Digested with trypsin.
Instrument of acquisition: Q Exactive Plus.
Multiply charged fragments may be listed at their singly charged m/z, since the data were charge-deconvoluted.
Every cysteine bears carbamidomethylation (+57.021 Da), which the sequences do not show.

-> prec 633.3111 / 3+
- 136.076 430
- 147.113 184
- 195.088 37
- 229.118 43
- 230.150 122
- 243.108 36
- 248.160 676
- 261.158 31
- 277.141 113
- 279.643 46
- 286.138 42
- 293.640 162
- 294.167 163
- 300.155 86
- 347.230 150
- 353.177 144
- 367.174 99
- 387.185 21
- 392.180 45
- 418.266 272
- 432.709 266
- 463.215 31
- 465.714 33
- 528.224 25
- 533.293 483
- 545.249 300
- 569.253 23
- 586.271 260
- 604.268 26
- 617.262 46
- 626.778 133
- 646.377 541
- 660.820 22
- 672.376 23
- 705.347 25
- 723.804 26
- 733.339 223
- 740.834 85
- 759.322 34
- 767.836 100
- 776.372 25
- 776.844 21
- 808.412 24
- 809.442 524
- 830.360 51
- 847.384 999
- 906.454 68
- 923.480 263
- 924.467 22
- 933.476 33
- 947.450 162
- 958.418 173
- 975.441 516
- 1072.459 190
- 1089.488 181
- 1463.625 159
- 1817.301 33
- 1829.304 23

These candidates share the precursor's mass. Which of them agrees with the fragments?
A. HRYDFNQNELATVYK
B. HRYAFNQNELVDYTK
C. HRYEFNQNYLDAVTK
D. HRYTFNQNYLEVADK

Select C (HRYEFNQNYLDAVTK). How many b and y ions match? 3 for A, 4 for B, 20 for C and 7 for D.

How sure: very high, 99%
Annotated peaks:
136.076	imm Y
147.113	y1
229.118	b3++
230.150	y2-H2O
243.108	NQ internal
248.160	y2
277.141	b2-NH3
286.138	DAV internal
293.640	b4++
294.167	b2
300.155	LDA internal
347.230	y3
367.174	b5++
387.185	DAVT internal
392.180	YLD internal
418.266	y4
463.215	YLDA internal
533.293	y5
545.249	b8++
569.253	b4-NH3
586.271	b4
626.778	b9++
646.377	y6
705.347	a5
733.339	b5
740.834	b11++
767.836	b12-NH3++
809.442	y7
830.360	b6-NH3
847.384	b6
906.454	y8-NH3
923.480	y8
947.450	a7
958.418	b7-NH3
975.441	b7
1072.459	b8-NH3
1089.488	b8
1463.625	b11-NH3